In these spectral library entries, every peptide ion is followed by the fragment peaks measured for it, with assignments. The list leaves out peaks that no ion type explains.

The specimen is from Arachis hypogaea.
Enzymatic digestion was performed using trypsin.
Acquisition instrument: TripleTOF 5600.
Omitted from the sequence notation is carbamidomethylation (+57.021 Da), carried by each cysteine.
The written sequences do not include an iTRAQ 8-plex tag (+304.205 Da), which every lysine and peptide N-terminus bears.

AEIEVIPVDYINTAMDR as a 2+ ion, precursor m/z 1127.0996
-----
	(175.120) 5 "y1+"
	(305.214) 2 "cleaved tag"
	(312.157) 1 "int PVD"
	(376.245) 6 "b1+"
	(492.222) 1 "y4+"
	(505.294) 7 "b2+"
	(588.297) 2 "int PVDYI"
	(618.367) 3 "b3+"
	(707.314) 1 "y6+"
	(747.411) 8 "b4+"
	(820.409) 1 "y7+"
	(846.478) 7 "b5+"
	(959.579) 6 "b6+"
	(983.452) 4 "y8+"
	(1118.078) 1 "parent-H2O++"
	(1118.563) 1 "parent-NH3++"
	(1270.743) 1 "b9+"
	(1294.625) 10 "y11+"
	(1407.687) 2 "y12+"
	(2253.159) 100 "parent+"
-----
Confidence in the match: 99%

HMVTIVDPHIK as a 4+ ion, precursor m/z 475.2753
-----
	(104.053) 17 "imm M"
	(110.072) 100 "imm H"
	(305.209) 26 "cleaved tag"
	(351.234) 15 "y3++"
	(378.211) 21 "b4-H2O++"
	(414.276) 13 "a1+"
	(442.274) 68 "b1+"
	(451.314) 92 "y1+"
	(545.315) 7 "a2+"
	(564.393) 39 "y2+"
	(573.312) 40 "b2+"
	(644.385) 7 "a3+"
	(672.369) 8 "b3+"
	(755.407) 13 "b4-H2O+"
	(773.434) 9 "b4+"
	(798.510) 14 "y4+"
-----
Confidence in the match: 99%

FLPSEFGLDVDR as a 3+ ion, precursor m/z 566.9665
-----
	(175.118) 42 "y1+"
	(273.124) 12 "y2-NH3+"
	(286.136) 15 "int GLD"
	(290.143) 12 "y2+"
	(314.135) 8 "int PSE"
	(372.188) 9 "y3-NH3+"
	(389.215) 29 "y3+"
	(424.289) 24 "a1+"
	(452.275) 100 "b1+"
	(504.235) 28 "y4+"
	(565.362) 33 "b2+"
	(674.352) 35 "y6+"
	(731.432) 14 "b4-H2O+"
	(821.417) 9 "y7+"
	(860.460) 9 "b5-H2O+"
	(878.477) 10 "b5+"
	(1037.505) 18 "y9+"
-----
Confidence in the match: 99%